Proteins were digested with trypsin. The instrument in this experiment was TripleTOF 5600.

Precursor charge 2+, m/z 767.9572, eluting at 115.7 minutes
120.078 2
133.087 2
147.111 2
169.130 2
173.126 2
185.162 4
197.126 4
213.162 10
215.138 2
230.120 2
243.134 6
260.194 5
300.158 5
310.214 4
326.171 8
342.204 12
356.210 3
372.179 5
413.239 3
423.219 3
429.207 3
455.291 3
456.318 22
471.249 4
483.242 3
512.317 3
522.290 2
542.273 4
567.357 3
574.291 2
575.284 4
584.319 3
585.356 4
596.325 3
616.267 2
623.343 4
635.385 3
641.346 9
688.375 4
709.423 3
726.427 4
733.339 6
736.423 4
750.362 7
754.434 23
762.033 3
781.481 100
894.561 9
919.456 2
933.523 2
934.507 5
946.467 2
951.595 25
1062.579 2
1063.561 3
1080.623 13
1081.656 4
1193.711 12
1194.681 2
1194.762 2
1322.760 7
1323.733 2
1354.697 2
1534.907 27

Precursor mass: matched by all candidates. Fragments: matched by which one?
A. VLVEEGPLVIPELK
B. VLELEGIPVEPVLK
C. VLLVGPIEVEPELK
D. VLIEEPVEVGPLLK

VLELEGIPVEPVLK, listed as B.

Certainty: confident, 99%
Annotated peaks:
147.111 → y(1)
185.162 → a(2)
197.126 → int. PV
213.162 → b(2)
215.138 → int. LE-CO
243.134 → int. LE
260.194 → y(2)
310.214 → int. IPV
326.171 → int. PVE
342.204 → b(3)
372.179 → int. ELE
413.239 → int. LEGI
455.291 → b(4)
456.318 → y(4)
522.290 → int. PVEPV
567.357 → y(5)-H2O
584.319 → b(5)
585.356 → y(5)
623.343 → b(6)-H2O
641.346 → b(6)
709.423 → y(13)-H2O^2
736.423 → b(7)-H2O
754.434 → b(7)
781.481 → y(7)
894.561 → y(8)
951.595 → y(9)
1080.623 → y(10)
1193.711 → y(11)
1322.760 → y(12)
1534.907 → parent